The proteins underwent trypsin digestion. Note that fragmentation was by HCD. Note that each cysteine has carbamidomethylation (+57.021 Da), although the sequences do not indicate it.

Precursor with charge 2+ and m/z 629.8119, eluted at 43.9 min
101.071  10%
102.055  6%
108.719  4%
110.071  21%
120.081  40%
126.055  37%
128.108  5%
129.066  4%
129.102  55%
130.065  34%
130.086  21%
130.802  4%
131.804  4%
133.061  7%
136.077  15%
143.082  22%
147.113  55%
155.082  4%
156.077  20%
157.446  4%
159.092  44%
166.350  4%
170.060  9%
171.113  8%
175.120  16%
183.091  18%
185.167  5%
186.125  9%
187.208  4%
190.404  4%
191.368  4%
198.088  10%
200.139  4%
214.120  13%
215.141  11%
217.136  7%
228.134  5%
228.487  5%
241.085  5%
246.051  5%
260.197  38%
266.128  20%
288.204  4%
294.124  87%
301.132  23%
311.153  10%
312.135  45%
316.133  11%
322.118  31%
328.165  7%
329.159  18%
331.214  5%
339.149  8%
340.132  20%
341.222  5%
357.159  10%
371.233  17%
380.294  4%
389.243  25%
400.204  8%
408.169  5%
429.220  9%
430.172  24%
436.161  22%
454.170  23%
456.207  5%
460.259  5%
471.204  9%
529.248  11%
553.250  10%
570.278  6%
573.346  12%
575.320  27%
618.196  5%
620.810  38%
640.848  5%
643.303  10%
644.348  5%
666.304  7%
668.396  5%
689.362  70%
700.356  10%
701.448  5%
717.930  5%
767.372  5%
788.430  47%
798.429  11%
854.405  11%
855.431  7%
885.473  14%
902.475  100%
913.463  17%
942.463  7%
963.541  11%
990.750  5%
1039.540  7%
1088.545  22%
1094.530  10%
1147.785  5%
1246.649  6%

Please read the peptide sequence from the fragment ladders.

The neutral mass of the precursor (m/z 629.8119, 2+) is 1257.609 Da.

Reading the y ions from the C-terminus, with water plus a proton (19.018) as the start:
y1 147.113: +128.095 = K
y2 260.197: +113.084 = L/I
y3 389.243: +129.046 = E
y4 575.320: +186.077 = W
y5 689.362: +114.042 = N
y6 788.430: +99.068 = V
y7 902.475: +114.045 = N
y8 1088.545: +186.070 = W
Subtract the last y ion from the whole peptide (MH+): 170.07 = Q with the terminal +42.01

b ions: N-terminus first, starting mass one proton (1.007):
b? 357.159: +356.152 = a gap, not read here
b? 471.204: +114.045 = N
b? 570.278: +99.074 = V

The matched peptide reads (+42.01)-QWNVNWEIK and has a calculated mass of 1257.614 Da. Caveat: nothing in these steps tells L from I.

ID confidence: 0.99
Assignments: 101.071 -> imm. Q | 102.055 -> imm. E | 129.102 -> y1-18 | 130.086 -> y1-17 | 143.082 -> a1 | 147.113 -> y1 | 159.092 -> imm. W | 186.125 -> int(NV-28) | 214.120 -> int(NV) | 260.197 -> y2 | 301.132 -> int(WN) | 328.165 -> int(NVN) | 329.159 -> a2 | 339.149 -> b2-18 | 340.132 -> b2-17 | 357.159 -> b2 | 371.233 -> y3-18 | 389.243 -> y3 | 430.172 -> int(NWE) | 454.170 -> b3-17 | 471.204 -> b3 | 553.250 -> b4-17 | 570.278 -> b4 | 575.320 -> y4 | 620.810 -> precursor-18(2+) | 666.304 -> b5-18 | 689.362 -> y5 | 788.430 -> y6 | 902.475 -> y7 | 1088.545 -> y8